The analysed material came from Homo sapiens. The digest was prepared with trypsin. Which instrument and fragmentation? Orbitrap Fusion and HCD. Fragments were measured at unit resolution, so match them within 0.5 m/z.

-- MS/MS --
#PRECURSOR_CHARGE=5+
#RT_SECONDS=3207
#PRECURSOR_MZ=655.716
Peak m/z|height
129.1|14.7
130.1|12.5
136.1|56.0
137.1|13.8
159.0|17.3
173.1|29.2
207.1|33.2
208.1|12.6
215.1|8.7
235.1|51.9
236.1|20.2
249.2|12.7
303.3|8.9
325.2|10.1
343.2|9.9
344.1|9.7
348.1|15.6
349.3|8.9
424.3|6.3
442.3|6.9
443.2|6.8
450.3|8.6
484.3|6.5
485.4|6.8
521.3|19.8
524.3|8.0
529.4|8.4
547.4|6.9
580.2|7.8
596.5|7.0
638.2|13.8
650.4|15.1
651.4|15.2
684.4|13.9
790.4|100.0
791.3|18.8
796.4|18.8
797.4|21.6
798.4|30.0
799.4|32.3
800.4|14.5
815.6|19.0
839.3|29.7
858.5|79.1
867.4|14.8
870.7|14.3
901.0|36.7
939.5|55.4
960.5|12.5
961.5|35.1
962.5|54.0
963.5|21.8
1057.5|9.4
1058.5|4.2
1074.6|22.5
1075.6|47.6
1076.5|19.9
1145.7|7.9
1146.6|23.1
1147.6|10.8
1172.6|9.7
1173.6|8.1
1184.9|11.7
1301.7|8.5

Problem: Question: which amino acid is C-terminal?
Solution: The residue is lysine (K).

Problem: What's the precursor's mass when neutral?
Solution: Applying (m/z − 1.00728) × 5 yields 3273.544 Da.

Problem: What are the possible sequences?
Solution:
#1 GTTTVDGAGFGIDRPAELSKEDDEYEAFRK	confident

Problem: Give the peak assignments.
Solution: 129.1: y1-18; 136.1: immonium Y; 159.0: b2; 303.3: y2; 343.2: b4-18; 442.3: b5-18; 450.3: y3; 521.3: y4; 529.4: y8^2+; 547.4: a6; 650.4: y5; 651.4: y10^2+; 790.4: y20^3+; 796.4: y6-17; 815.6: y13^2+ or b24-18^3+; 839.3: y21^3+; 858.5: y22^3+; 901.0: y24^3+; 939.5: y25^3+; 1057.5: y8; 1058.5: y8 isotope; 1172.6: y9; 1173.6: y9 isotope; 1184.9: y20^2+; 1301.7: y10